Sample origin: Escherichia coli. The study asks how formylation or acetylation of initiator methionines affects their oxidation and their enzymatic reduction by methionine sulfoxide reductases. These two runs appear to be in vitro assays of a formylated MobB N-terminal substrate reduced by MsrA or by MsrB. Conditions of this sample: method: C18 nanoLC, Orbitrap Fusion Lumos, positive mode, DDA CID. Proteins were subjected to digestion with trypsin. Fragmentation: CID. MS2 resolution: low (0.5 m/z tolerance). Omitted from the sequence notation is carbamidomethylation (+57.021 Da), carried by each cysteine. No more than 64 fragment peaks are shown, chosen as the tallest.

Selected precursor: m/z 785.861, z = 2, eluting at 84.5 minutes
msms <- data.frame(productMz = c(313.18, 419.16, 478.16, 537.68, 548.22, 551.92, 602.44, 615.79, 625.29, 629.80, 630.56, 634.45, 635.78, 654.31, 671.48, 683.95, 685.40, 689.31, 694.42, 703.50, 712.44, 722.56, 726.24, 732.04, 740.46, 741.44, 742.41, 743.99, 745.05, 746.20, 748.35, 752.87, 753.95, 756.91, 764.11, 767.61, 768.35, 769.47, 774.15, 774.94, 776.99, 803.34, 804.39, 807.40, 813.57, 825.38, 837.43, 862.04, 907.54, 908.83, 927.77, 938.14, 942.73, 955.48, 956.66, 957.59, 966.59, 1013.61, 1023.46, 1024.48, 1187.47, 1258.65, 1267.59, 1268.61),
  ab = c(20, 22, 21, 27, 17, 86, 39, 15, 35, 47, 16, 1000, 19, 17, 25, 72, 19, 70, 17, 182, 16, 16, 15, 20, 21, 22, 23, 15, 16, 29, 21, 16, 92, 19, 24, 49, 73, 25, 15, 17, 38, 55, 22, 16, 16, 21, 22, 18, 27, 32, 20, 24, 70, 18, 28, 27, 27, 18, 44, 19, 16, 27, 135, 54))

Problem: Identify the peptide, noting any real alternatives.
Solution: FGVPM(+15.99)GYGGPHAAFF
Conf.: 99%
Not ruled out: n/a

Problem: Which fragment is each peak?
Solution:
* 313.18 = y2+
* 689.31 = y6+
* 803.34 = y8+
* 966.59 = y9+
* 1023.46 = y10+
* 1267.59 = y12+
* 634.45 = y12++
* 683.95 = y13++
* 768.35 = b7+
* 825.38 = b8+
* 1258.65 = b13+
* 703.50 = b14++
* 776.99 = prec-H2O++
* 769.47 = b7+ 13C
* 804.39 = y8+ 13C
* 1024.48 = y10+ 13C
* 1268.61 = y12+ 13C

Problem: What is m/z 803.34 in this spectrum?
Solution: Identity of m/z 803.34: y8+ - the last 8 residues (GGPHAAFF), charge 1+.

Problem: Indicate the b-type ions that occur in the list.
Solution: b7, b8, b13 and b14.